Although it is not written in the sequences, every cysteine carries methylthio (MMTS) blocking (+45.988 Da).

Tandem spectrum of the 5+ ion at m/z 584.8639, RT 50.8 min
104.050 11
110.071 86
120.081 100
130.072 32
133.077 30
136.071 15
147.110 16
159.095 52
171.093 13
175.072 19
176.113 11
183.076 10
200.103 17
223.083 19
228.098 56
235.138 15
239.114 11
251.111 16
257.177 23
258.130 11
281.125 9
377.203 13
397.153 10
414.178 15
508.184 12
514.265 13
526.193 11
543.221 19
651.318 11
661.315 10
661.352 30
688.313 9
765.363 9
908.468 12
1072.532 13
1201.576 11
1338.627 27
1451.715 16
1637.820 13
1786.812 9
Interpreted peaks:
110.071 immonium H
120.081 immonium F
200.103 a2
228.098 b2
239.114 internal-HT
377.203 y3
397.153 b3-NH3
414.178 b3
514.265 y4
526.193 b4-NH3
543.221 b4
651.318 y5
765.363 y6
1072.532 y9
1201.576 y10
1338.627 y11
1451.715 y12
1637.820 y14
1786.812 y15
Matches:
1. (+26)-SNWEAGNTFTCSVLHEGLHNHHTEK (prob. 85%)
2. another sequence or form (prob. 15%)
Calculated monoisotopic mass: 2919.2817 Da
Share of listed intensity explained: 55%
Cleavages seen: 13 of 24
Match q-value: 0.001
Precursor neutral mass: 2919.283 Da

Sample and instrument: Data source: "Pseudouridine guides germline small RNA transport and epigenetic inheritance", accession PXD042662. The sample originates from Arabidopsis thaliana. Sample details: extract: anti-GFP immunoprecipitation. Digestion: trypsin. Run on Orbitrap Exploris 480.